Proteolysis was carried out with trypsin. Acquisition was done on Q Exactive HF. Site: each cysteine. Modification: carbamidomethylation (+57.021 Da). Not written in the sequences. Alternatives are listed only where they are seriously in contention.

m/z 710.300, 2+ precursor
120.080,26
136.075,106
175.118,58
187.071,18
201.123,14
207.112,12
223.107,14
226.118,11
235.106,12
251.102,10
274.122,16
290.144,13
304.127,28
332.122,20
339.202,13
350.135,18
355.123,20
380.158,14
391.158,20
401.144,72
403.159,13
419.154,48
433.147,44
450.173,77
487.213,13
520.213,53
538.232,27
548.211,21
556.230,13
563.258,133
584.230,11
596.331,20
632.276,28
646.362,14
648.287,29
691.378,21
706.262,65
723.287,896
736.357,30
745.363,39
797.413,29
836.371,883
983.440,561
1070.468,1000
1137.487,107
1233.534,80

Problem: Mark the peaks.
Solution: 175.118 [y1] | 290.144 [y2] | 450.173 [y3] | 563.258 [y4] | 723.287 [y5] | 836.371 [y6] | 983.440 [y7] | 1070.468 [y8] | 1233.534 [y9] | 187.071 [b2] | 350.135 [b3] | 584.230 [b5] | 433.147 [y3-NH3] | 706.262 [y5-NH3] | 332.122 [b3-H2O] | 419.154 [b4-H2O] | 207.112 [int(SF-CO)] | 223.107 [int(YS-CO)] | 235.106 [int(SF)] | 251.102 [int(YS)] | 274.122 [int(IC)] | 120.080 [imm F] | 136.075 [imm Y]

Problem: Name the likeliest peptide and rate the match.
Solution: EGYSFICLCDR
Certainty: fairly high, 90%

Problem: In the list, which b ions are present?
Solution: b2, b3 and b5.